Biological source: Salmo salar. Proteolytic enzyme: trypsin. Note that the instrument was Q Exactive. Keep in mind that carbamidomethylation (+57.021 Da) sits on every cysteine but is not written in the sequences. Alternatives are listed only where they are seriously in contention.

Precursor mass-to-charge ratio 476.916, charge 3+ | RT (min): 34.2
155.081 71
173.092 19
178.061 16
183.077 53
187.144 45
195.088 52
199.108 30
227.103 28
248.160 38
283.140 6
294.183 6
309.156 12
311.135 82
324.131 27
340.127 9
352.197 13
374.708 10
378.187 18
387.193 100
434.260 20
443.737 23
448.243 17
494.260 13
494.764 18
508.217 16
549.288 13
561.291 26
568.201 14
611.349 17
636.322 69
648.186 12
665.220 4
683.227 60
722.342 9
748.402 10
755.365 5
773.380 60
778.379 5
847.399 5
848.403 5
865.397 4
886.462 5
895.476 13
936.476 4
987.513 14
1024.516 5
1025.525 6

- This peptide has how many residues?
  Peptide length = 13 residues.

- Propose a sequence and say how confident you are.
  {"EAQLTIHSDSVTK": "near certain"}

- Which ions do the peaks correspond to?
  387.19: y7^2+ | 311.14: b3-H2O | 636.32: y6 | 773.38: y7 | 183.08: b2-H2O | 248.16: y2 | 443.74: y8^2+ | 434.26: y4 | 173.09: a2 | 378.19: y7-H2O^2+ | 987.51: y9 | 352.20: internal TIH | 494.26: y9^2+ | 549.29: y5 | 340.13: internal HSD | 755.37: y7-H2O | 886.46: y8

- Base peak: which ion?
  The m/z 387.193 peak is y7^2+, meaning the last 7 residues (HSDSVTK), charge 2+.

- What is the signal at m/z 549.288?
  m/z 549.288 is due to y5, that is, the last 5 residues (DSVTK), charge 1+.